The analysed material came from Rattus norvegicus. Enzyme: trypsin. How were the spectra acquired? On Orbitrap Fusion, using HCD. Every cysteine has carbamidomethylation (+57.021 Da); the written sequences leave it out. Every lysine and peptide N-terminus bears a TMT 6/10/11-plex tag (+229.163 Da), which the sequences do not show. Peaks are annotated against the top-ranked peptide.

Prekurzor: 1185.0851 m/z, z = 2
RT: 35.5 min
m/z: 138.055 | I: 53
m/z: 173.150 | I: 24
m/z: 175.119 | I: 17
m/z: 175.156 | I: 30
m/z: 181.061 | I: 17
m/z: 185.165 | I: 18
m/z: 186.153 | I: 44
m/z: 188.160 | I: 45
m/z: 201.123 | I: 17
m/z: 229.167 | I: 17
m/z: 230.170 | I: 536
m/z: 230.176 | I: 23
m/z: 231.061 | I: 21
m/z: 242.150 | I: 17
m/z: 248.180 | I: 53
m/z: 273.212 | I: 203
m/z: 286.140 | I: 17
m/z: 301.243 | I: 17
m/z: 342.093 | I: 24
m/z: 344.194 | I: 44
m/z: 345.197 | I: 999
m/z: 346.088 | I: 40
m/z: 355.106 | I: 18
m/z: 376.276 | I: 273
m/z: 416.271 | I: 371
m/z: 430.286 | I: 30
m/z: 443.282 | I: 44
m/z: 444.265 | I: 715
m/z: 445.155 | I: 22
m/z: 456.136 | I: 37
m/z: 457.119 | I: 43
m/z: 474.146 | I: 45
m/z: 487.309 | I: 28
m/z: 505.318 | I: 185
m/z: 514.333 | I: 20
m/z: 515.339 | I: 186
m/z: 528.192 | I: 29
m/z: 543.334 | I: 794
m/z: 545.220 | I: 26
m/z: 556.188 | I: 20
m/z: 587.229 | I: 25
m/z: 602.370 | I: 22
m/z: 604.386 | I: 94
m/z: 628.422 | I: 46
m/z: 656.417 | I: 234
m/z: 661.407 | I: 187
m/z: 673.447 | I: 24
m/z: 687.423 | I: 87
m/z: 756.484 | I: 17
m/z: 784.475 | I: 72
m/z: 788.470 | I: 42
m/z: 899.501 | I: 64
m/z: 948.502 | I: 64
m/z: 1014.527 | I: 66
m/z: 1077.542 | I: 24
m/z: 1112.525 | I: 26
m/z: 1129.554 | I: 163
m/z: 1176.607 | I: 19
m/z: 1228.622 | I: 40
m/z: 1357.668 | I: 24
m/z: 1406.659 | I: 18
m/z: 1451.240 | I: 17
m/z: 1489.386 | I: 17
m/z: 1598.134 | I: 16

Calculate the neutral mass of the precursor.
The neutral mass is 2368.156 Da, from (m/z − 1.00728) × 2.

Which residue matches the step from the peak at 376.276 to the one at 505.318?
That is a gap of 129.042, so it matches glutamate (E) (residue mass 129.043).

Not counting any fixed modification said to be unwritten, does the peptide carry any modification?
Yes - oxidation on M13.

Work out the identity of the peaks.
376.276 = y1 +K | 505.318 = y2 +E | 604.386 = y3 +V | 345.197 = b1 +D | 444.265 = b2 +V | 543.334 = b3 +V | 656.417 = b4 +I | 784.475 = b5 +Q | 899.501 = b6 +D | 1014.527 = b7 +D | 1129.554 = b8 +D | 1228.622 = b9 +V | 1357.668 = b10 +E | 487.309 = y2-H2O | 687.423 = y4-CH4SO | 788.470 = y5-CH4SO | 948.502 = y6-CH4SO | 1077.542 = y7-CH4SO | 1176.607 = y8-CH4SO | 1406.659 = y10-CH4SO | 1112.525 = b8-NH3 | 416.271 = a2 | 515.339 = a3 | 628.422 = a4 | 756.484 = a5 | 231.061 = int(DD) | 242.150 = int(IQ) | 346.088 = int(DDD) | 445.155 = int(DDDV) | 474.146 = int(QDDD) | 230.170 = cleaved tag

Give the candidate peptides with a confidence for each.
DVVIQDDDVECTM[Oxidation]VEK
Match probability: 99%
Alternative assignments: none

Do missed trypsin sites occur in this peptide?
The peptide contains none.